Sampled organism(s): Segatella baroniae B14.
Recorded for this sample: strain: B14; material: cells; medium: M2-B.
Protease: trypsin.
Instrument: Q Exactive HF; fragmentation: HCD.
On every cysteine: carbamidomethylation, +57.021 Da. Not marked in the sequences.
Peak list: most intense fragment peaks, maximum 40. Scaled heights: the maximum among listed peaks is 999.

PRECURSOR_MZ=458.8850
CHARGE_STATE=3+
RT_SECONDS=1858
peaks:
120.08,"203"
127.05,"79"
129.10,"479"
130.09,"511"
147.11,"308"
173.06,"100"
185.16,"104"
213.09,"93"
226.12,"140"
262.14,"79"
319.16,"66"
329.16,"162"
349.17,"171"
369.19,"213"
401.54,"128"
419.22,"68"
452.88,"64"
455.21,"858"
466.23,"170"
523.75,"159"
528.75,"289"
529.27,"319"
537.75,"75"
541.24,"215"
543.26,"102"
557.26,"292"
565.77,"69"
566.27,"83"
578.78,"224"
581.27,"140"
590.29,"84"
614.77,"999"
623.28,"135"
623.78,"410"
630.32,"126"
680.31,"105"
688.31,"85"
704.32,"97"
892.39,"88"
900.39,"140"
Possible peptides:
#1 GDRPDRPDFGDK (very strong)
Mods: none
Theoretical neutral mass: 1373.6324 Da
Explained intensity: 72%
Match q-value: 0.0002
Organism: Segatella baroniae
Annotated peaks: 120.08 imm(F) | 129.10 y1-H2O | 130.09 y1-NH3 | 147.11 y1 | 173.06 b2 | 213.09 PD internal | 262.14 y2 | 319.16 y3 | 329.16 b3 | 349.17 b6(2+) | 369.19 DRP internal | 401.54 y10(3+) | 452.88 precursor-H2O(3+) | 455.21 b8(2+) | 466.23 y4 | 523.75 y9(2+) | 528.75 b9(2+) | 541.24 b5 | 557.26 b10(2+) | 581.27 PDRPD internal | 614.77 b11(2+) | 680.31 b6-NH3 | 892.39 b8-NH3